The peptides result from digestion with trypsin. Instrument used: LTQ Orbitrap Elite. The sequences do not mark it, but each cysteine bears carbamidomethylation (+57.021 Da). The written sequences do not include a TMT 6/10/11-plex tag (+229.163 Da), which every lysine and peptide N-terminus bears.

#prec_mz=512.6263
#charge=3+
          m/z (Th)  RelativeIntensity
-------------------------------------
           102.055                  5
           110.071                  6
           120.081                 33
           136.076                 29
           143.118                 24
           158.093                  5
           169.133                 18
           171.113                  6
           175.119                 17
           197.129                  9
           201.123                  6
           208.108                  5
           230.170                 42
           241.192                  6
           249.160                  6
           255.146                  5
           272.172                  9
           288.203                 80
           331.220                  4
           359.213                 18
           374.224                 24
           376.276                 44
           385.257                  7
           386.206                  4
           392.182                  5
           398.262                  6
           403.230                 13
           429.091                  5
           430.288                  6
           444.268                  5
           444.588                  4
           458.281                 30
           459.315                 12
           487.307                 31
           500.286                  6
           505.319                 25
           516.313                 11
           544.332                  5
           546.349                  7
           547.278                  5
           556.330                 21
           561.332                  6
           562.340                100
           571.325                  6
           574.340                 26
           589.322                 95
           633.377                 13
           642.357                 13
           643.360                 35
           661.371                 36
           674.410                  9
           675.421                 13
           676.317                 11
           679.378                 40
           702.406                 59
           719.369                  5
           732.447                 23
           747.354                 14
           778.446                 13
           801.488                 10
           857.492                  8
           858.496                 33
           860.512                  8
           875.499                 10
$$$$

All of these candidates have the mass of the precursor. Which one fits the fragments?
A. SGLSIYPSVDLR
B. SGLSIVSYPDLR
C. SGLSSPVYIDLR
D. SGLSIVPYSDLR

The answer is SGLSSPVYIDLR, option C. Count of matched b and y ions: 7 for A, 7 for B, 12 for C and 6 for D.

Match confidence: 99%
Assignments: 175.119 is y1+, 288.203 is y2+, 403.230 is y3+, 516.313 is y4+, 679.378 is y5+, 778.446 is y6+, 875.499 is y7+, 374.224 is b2+, 487.307 is b3+, 574.340 is b4+, 661.371 is b5+, 857.492 is b7+, 158.093 is y1-NH3+, 386.206 is y3-NH3+, 556.330 is b4-H2O+, 643.360 is b5-H2O+, 459.315 is a3+, 633.377 is a5+, 392.182 is YID internal, 136.076 is immonium Y, 230.170 is whole tag